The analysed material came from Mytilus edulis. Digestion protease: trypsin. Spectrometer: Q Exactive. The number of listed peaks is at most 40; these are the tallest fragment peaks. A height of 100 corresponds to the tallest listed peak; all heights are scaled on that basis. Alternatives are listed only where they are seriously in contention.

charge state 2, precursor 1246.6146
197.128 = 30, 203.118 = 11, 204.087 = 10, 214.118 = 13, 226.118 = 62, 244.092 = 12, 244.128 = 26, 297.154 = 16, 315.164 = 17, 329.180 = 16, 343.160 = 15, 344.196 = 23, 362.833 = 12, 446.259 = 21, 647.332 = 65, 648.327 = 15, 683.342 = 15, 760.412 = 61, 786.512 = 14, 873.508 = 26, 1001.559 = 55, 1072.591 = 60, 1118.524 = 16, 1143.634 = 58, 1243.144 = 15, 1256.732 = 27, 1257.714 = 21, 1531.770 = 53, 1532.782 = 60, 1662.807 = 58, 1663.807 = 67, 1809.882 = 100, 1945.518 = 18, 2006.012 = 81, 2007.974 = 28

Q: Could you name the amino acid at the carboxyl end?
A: K (lysine).

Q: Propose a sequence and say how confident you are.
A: GSVAGDPVFMC[+57.0215]DLAAQLLNSVEAK [99%]

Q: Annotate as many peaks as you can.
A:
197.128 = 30 PV internal, 203.118 = 11 n/a, 204.087 = 10 n/a, 214.118 = 13 n/a, 226.118 = 62 b3-H2O+, 244.092 = 12 AGD internal, 244.128 = 26 b3+, 297.154 = 16 b4-H2O+, 315.164 = 17 b4+, 329.180 = 16 y3-H2O+, 343.160 = 15 VAGD internal, 344.196 = 23 PVF internal, 362.833 = 12 n/a, 446.259 = 21 y4+, 647.332 = 65 y6+, 648.327 = 15 n/a, 683.342 = 15 b8+, 760.412 = 61 y7+, 786.512 = 14 n/a, 873.508 = 26 y8+, 1001.559 = 55 y9+, 1072.591 = 60 y10+, 1118.524 = 16 n/a, 1143.634 = 58 y11+, 1243.144 = 15 n/a, 1256.732 = 27 y12+, 1257.714 = 21 n/a, 1531.770 = 53 y14+, 1532.782 = 60 y14+ iso1, 1662.807 = 58 y15+, 1663.807 = 67 y15+ iso1, 1809.882 = 100 y16+, 1945.518 = 18 n/a, 2006.012 = 81 y18+, 2007.974 = 28 n/a

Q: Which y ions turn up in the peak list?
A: y4, y6, y7, y8, y9, y10, y11, y12, y14, y15, y16 and y18.